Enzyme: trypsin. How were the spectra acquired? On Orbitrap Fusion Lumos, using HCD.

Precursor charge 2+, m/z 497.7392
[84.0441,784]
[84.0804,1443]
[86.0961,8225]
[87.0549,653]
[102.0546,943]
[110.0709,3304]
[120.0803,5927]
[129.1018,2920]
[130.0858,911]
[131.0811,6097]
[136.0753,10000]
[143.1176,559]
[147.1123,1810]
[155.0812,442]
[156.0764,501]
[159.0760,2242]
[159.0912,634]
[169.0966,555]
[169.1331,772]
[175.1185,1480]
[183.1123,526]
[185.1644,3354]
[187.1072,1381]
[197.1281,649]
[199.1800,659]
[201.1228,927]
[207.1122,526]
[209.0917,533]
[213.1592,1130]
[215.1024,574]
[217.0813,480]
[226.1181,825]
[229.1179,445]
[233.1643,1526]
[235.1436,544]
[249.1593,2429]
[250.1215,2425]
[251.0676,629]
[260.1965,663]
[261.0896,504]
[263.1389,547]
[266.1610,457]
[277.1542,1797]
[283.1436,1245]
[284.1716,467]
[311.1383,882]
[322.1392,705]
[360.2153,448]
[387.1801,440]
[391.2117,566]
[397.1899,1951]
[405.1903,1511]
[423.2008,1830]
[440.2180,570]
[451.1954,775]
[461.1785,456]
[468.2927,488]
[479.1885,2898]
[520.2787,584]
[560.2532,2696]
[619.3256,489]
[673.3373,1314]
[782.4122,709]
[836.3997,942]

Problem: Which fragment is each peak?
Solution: {"136.0753": "imm. Y", "86.0961": "imm. L/I", "131.0811": "a2", "120.0803": "imm. F", "129.1018": "y1-H2O", "560.2532": "y4", "249.1593": "internal YL-CO", "250.1215": "y2", "159.0760": "b2", "397.1899": "y3", "147.1123": "y1", "277.1542": "internal YL", "84.0804": "imm. K-NH3", "673.3373": "y5", "283.1436": "internal YF-CO", "836.3997": "y6", "130.0858": "y1-NH3", "311.1383": "internal YF", "322.1392": "b3", "440.2180": "internal YLY"}

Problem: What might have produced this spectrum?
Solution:
#1 SAYLYFCK (99%)

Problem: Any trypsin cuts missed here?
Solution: Count: 0.

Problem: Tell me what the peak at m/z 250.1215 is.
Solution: The identity of the m/z 250.1215 peak is y2: the last 2 residues (CK), charge 1+.